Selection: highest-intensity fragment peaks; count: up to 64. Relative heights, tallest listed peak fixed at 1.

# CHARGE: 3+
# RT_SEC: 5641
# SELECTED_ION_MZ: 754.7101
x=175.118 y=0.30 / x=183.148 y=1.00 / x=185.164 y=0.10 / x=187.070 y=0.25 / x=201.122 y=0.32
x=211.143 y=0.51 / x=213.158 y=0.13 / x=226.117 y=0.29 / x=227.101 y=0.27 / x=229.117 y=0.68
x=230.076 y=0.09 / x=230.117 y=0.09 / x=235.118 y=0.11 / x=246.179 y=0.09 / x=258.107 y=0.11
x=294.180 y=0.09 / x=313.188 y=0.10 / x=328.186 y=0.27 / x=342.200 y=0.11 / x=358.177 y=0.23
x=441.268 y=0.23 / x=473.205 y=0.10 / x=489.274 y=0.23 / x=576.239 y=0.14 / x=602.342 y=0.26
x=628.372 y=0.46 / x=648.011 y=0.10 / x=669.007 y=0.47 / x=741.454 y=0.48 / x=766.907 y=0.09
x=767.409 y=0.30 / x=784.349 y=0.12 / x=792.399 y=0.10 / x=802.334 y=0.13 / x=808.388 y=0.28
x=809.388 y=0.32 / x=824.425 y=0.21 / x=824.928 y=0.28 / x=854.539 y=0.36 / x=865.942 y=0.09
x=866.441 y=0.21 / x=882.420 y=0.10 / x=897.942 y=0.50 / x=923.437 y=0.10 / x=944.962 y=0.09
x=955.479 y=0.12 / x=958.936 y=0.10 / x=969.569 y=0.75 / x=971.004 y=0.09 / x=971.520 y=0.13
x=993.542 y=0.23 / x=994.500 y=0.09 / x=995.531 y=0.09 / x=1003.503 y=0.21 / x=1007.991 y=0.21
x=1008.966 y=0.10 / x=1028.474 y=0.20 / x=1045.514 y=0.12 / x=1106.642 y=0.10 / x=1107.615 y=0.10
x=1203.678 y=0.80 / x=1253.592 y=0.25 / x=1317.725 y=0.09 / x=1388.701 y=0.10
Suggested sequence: AGEPLM[Oxidation]DGSANPHDILDVLGPK (confidence 99%)
PTMs: oxidation on M6 | Chemical formula: C97H156N26O34S | Calculated mass: 2261.0998 Da | Precursor error: +3.8 ppm | Matched intensity: 37% | Bonds covered: 10 of 21 | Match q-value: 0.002 | Source protein: DNA-directed RNA polymerase subunit beta' (rpoC, D8PCU5) | Location: 1196-1217
Interpreted peaks:
1203.678	y11
969.569	y9
897.942	y17++
741.454	y7
669.007	y19+++
628.372	y6
854.539	y8
824.928	y16++ iso1
328.186	internal LDV
602.342	y11++
824.425	y16++
258.107	b3
473.205	internal PLM[Oxidation]D
766.907	y15++
1317.725	y12
994.500	y19-NH3++
230.117	a3
865.942	y17-CH4SO++

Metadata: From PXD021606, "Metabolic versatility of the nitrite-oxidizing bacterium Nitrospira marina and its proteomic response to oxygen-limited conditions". The sample originates from Nitrospira marina Nb-295. Nitrospira marina Nb-295 genome was analysed and its physiology tested; the proteome was compared between cultures grown at atmospheric O2 (~200 µM) and O2-limiting conditions (~5.6 µM). Cells were harvested in exponential growth from replicate cultures of each treatment and analysed by shotgun proteomics with spectral counting. Experimental condition: strain: Nb-295; material: cells. enzyme=trypsin. Note that the instrument was Q Exactive.